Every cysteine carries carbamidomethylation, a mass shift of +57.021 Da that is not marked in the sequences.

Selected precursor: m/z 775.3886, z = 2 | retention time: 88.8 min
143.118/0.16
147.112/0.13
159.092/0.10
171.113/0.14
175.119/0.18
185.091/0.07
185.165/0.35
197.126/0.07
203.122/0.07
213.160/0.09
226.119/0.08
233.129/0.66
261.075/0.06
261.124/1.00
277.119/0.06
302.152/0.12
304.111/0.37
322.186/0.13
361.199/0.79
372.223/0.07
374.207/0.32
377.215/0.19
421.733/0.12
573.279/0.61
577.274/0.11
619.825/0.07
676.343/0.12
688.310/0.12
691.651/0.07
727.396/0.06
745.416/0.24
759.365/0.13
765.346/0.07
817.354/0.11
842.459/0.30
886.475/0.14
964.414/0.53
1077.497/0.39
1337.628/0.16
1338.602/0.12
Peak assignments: [(175.119, "y1 +R"), (361.199, "y2 +W"), (573.279, "y4 +PD"), (688.310, "y5 +D"), (817.354, "y6 +E"), (964.414, "y7 +F"), (1077.497, "y8 +I"), (1337.628, "y10 +PY"), (213.160, "b2 +VL"), (185.165, "a2"), (374.207, "internal-LPY"), (765.346, "internal-PYIFED"), (159.092, "W immonium")]
Call: VLPYIFEDPDWR (high, 99%)
PTMs: none | Mass error: +0.9 ppm | Explained intensity: 44% | Backbone bonds with an ion: 8 of 11 | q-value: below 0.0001 | Source protein: HID1 domain containing (HID1, A0AAF6DLN3) | Organism: Bos taurus | Precursor neutral mass: 1548.763 Da | Order not fixed by the main ion series: V1-L2, P3-Y4, P9-D10

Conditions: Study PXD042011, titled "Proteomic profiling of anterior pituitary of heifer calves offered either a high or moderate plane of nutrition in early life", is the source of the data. The sample comes from Bos taurus. The sample: material: anterior pituitary; time: 21 weeks of age. Proteolysis was carried out with trypsin. Tandem mass spectra were obtained on Q Exactive HF by means of HCD fragmentation.